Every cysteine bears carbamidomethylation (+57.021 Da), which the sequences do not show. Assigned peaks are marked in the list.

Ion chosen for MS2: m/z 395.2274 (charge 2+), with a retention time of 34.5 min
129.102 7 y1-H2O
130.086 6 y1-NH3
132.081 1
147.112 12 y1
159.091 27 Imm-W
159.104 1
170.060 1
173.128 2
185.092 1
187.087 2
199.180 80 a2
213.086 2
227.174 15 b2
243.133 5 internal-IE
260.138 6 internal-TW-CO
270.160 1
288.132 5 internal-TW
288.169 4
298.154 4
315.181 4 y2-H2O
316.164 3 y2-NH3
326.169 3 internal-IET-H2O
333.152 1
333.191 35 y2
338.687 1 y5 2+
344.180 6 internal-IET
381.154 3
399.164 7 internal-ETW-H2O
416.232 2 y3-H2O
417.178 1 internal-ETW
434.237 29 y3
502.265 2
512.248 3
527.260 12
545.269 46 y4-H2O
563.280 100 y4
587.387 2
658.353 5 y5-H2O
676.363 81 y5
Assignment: IIETWK
Match confidence: secure
Calculated mass: 788.4432 Da
Explained intensity: 92%
Bond coverage: 5 of 5
Protein: Dual specificity protein phosphatase 19 (DUSP19, Q8WTR2)
Residues: 31-36
Observed mass: 788.440 Da
Residues the ladder does not order: none

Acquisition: The sample originates from Homo sapiens. The protease here was trypsin. The experiment used HCD for fragmentation.